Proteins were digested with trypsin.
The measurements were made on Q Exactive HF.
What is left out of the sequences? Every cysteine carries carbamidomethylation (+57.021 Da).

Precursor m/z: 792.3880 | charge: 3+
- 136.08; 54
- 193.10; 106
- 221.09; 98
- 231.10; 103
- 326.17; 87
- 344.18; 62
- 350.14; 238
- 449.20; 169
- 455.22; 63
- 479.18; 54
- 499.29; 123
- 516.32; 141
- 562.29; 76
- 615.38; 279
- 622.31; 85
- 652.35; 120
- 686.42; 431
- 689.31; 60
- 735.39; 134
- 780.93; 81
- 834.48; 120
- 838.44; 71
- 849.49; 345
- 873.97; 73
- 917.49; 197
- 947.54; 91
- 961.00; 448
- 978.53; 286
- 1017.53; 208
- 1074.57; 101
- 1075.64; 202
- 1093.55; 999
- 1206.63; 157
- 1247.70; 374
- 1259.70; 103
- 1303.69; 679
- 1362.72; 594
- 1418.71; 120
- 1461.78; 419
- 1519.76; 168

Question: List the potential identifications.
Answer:
1. GYEVIYMTDPIDEYAVQQLK: very strong

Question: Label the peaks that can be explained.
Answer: Y immonium 136.08; a2 193.10; b2 221.09; int DPI 326.17; b3 350.14; b4 449.20; int PIDE 455.22; int DEYA 479.18; y4-NH3 499.29; y4 516.32; b5 562.29; y5 615.38; y11 2+ 652.35; y6 686.42; int PIDEYA 689.31; y7 849.49; y8 978.53; y9 1093.55; y10 1206.63; y11 1303.69; y12 1418.71; y13 1519.76

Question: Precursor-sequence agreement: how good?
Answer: Theoretical m/z = 792.3874, thus error = +0.8 ppm.

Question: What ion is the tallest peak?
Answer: That's y9 at m/z 1093.55, in other words the last 9 residues (DEYAVQQLK), charge 1+.

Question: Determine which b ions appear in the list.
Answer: b2, b3, b4 and b5.

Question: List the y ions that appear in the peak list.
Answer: y4, y5, y6, y7, y8, y9, y10, y11, y12 and y13.